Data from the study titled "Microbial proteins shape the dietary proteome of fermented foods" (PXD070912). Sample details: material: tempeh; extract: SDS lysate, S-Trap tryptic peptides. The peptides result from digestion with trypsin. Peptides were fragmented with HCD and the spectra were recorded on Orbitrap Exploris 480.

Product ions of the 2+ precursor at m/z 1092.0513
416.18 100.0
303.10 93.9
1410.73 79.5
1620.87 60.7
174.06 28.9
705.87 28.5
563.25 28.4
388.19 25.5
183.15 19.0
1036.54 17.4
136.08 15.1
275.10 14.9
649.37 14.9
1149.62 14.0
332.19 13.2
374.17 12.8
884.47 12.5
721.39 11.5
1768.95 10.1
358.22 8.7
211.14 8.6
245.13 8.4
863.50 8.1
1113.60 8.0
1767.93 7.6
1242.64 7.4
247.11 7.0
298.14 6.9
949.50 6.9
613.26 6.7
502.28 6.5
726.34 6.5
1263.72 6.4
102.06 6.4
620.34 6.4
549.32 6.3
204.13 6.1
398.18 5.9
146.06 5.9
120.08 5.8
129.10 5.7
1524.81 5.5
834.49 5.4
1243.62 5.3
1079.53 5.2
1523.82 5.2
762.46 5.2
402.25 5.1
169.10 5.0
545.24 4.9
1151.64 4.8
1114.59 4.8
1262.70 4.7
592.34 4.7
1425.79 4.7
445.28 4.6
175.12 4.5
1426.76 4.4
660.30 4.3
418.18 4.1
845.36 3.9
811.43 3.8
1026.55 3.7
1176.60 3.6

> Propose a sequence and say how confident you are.
(+42.01)-MEIFPIPAESYTLGFIGAGK, 90%

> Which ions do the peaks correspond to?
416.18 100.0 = b3
303.10 93.9 = b2
1410.73 79.5 = y14
1620.87 60.7 = y16
174.06 28.9 = b1
705.87 28.5 = y14^2
563.25 28.4 = b4
388.19 25.5 = a3
183.15 19.0 = internal-PI-CO
1036.54 17.4 = ?
136.08 15.1 = Y immonium
275.10 14.9 = a2
649.37 14.9 = y7
1149.62 14.0 = ?
332.19 13.2 = y4
374.17 12.8 = ?
884.47 12.5 = y17^2
721.39 11.5 = ?
1768.95 10.1 = y17 isotope
358.22 8.7 = internal-IFP
211.14 8.6 = internal-PI
245.13 8.4 = internal-FP
863.50 8.1 = y9
1113.60 8.0 = y11
1767.93 7.6 = y17
1242.64 7.4 = y12
247.11 7.0 = ?
298.14 6.9 = internal-PAE
949.50 6.9 = ?
613.26 6.7 = ?
502.28 6.5 = ?
726.34 6.5 = ?
1263.72 6.4 = ?
102.06 6.4 = E immonium
620.34 6.4 = ?
549.32 6.3 = ?
204.13 6.1 = y2
398.18 5.9 = b3-H2O
146.06 5.9 = a1
120.08 5.8 = F immonium
129.10 5.7 = y1-H2O
1524.81 5.5 = y15 isotope
834.49 5.4 = ?
1243.62 5.3 = ?
1079.53 5.2 = ?
1523.82 5.2 = y15
762.46 5.2 = y8
402.25 5.1 = ?
169.10 5.0 = internal-PA
545.24 4.9 = b4-H2O
1151.64 4.8 = ?
1114.59 4.8 = ?
1262.70 4.7 = ?
592.34 4.7 = y6
1425.79 4.7 = ?
445.28 4.6 = y5
175.12 4.5 = ?
1426.76 4.4 = ?
660.30 4.3 = b5
418.18 4.1 = ?
845.36 3.9 = ?
811.43 3.8 = ?
1026.55 3.7 = y10
1176.60 3.6 = ?

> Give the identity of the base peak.
Assignment for m/z 416.18: b3, i.e. the first 3 residues (MEI), charge 1+.

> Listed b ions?
b1, b2, b3, b4 and b5.